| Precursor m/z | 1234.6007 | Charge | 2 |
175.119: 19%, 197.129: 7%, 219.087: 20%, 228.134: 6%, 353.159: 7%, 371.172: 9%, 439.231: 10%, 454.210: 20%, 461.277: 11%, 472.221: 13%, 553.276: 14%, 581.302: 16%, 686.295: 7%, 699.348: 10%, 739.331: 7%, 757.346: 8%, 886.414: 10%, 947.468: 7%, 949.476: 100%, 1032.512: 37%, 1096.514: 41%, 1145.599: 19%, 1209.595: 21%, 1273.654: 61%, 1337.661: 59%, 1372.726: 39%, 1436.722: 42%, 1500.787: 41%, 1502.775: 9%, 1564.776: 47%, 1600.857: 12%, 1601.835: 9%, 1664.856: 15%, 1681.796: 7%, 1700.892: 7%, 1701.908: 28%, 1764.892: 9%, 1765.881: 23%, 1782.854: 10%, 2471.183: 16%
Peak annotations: 175.119: y1 +R, 439.231: y3 +TY, 581.302: y5 +AA, 949.476: y9, 1096.514: y10 +M(+15.99), 1209.595: y11 +I, 1337.661: y12 +Q, 1436.722: y13 +V, 1564.776: y14 +Q, 1764.892: y16 +TV, 1032.512: y10-64, 1145.599: y11-64, 1273.654: y12-64, 1372.726: y13-64, 1500.787: y14-64, 1700.892: y16-64, 686.295: b6-18, 886.414: b8-18, 228.134: int. VQ, 353.159: int. PSW-18, 371.172: int. PSW, 472.221: int. PSWT, 699.348: int. PSWTVQ
Suggested sequence: GEFPSWTVQVQIM(+15.99)PAAEAATYR
ID confidence: 0.90
Competing matches: nothing close
Mass error: +1.1 ppm
Matched intensity: 74%
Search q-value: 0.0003
Order taken from the database: G1-W6, T7-V8, P14-E17, T20-Y21

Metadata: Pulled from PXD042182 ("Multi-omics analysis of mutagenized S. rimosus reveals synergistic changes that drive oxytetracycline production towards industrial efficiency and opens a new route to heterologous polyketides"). The sample analysed here came from Streptomyces rimosus subsp. rimosus. Enzymatic digestion was performed using trypsin. Data acquired on Q Exactive HF. Multiply charged fragments may be listed at their singly charged m/z, since the data were charge-deconvoluted.